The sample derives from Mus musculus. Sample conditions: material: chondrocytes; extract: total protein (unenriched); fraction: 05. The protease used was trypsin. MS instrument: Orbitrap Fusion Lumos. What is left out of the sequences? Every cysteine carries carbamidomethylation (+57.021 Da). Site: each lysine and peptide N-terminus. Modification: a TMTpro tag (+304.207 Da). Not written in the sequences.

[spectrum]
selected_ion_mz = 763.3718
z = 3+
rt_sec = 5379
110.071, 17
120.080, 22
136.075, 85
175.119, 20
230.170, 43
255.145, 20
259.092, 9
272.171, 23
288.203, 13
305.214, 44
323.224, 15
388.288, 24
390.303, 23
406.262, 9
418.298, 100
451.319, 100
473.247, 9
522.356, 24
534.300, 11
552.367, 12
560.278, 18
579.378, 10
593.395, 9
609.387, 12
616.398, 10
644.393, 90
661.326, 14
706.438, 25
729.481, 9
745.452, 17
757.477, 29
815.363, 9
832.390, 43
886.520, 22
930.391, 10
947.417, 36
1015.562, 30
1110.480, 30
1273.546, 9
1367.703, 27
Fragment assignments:
175.119: y1
272.171: y2
473.247: y4
560.278: y5
661.326: y6
832.390: y8
947.417: y9
1110.480: y10
1273.546: y11
418.298: b1
644.393: b3
757.477: b4
886.520: b5
1015.562: b6
255.145: y2-NH3
815.363: y8-NH3
930.391: y9-NH3
390.303: a1
616.398: a3
729.481: a4
259.092: EE internal
136.075: Imm-Y
305.214: cleaved tag
Likeliest peptide: LPEIEEYYDGNTSSNPR, very strong, 99%
Mods: only the fixed ones | Formula: C93[13C]7H151N23[15N]2O36 | Mass error: +0.3 ppm | Bond coverage: 13 of 16 | From protein: ATP-dependent RNA helicase DDX50 (Ddx50, Q99MJ9) | Residues: 658-674 | Species: Mus musculus | Order not shown by the fragments: P2-E3, G10-N11, S14-N15